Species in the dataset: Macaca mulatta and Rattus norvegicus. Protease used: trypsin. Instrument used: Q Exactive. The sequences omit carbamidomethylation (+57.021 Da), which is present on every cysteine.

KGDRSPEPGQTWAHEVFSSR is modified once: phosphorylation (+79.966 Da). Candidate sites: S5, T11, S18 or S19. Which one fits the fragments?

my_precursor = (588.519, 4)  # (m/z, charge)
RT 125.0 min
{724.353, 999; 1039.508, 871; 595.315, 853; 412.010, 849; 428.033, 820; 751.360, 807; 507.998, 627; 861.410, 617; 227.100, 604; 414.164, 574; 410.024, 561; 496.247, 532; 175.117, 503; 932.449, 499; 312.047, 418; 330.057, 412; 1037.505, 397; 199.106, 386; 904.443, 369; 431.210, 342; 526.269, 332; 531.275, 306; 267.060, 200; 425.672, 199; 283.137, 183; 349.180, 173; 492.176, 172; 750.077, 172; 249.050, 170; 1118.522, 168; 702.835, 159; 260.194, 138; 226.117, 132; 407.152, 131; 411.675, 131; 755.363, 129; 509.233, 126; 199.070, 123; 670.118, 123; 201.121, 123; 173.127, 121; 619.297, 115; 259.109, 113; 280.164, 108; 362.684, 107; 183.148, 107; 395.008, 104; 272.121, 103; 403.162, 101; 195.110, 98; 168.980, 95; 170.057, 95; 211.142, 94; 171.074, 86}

The site is S5, that is, KGDRS(+79.97)PEPGQTWAHEVFSSR. Agreement with b7++ at 425.672, y12++ at 702.835 and y13++ at 751.360 is found for S5 but not for T11. Compatible with y5 at 595.315, y6 at 724.353 and y13++ at 751.360: S5. Not compatible: S18. The modification must be on S5, not on S19, to fit y5 at 595.315, y6 at 724.353 and y13++ at 751.360.

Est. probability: 99%
Interpreted peaks:
724.353  y6
595.315  y5
751.360  y13++
861.410  y7
496.247  y4
175.117  y1
932.449  y8
431.210  y7++
526.269  b5-H3PO4
425.672  b7++
283.137  b3-H2O
349.180  y3
1118.522  y9
702.835  y12++
509.233  int PEPGQ
362.684  y6++